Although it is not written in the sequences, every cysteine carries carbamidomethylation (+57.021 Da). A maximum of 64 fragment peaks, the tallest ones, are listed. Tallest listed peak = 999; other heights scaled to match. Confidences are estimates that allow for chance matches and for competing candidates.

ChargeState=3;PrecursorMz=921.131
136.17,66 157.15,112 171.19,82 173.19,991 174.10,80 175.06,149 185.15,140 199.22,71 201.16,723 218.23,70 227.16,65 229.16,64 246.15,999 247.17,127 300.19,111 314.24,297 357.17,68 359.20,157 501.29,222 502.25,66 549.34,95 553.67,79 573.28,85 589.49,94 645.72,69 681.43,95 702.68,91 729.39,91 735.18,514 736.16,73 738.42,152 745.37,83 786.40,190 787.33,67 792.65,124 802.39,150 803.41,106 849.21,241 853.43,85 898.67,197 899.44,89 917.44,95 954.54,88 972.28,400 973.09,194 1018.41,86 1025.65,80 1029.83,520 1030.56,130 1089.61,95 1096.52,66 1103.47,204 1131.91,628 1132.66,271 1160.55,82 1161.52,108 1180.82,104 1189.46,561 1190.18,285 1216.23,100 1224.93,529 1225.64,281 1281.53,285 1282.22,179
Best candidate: SILADGFDFVLDLEESRGSHLVDAR [99%]
PTMs: none
Calculated mass: 2760.3719 Da
Share of listed intensity explained: 62%
Bonds covered: 16 of 24
Source protein: L-lysine-epsilon aminotransferase (lat, I7FH82)
Location: 33-57
Protein's organism: Mycolicibacterium smegmatis
Residues the ladder does not order: S1-I2, L13-E15, S16-R17, G18-H20, L21-D23
Explained peaks: 157.15 y1-18 | 173.19 a2 | 175.06 y1 | 201.16 b2 | 229.16 y2-17 | 246.15 y2 | 314.24 b3 | 357.17 a4 | 549.34 y10(2+) | 573.28 y5 | 735.18 y13(2+) | 792.65 y14(2+) | 849.21 y15(2+) | 898.67 y16(2+) | 954.54 b17(2+) | 972.28 y17(2+) | 1029.83 y18(2+) | 1103.47 y19(2+) | 1131.91 y20(2+) | 1160.55 b11-18 | 1189.46 y21(2+) | 1224.93 y22(2+) | 1281.53 y23(2+)

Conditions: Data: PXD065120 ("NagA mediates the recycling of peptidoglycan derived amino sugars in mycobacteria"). The specimen is from Mycolicibacterium smegmatis. Sample conditions: material: whole cells; medium: Middlebrook 7H9; time: mid-exponential phase (OD600 0.8); genotype: wild type. Peptides were generated by digestion with trypsin. Recorded on Orbitrap Fusion. MS2 resolution: low (0.5 m/z tolerance).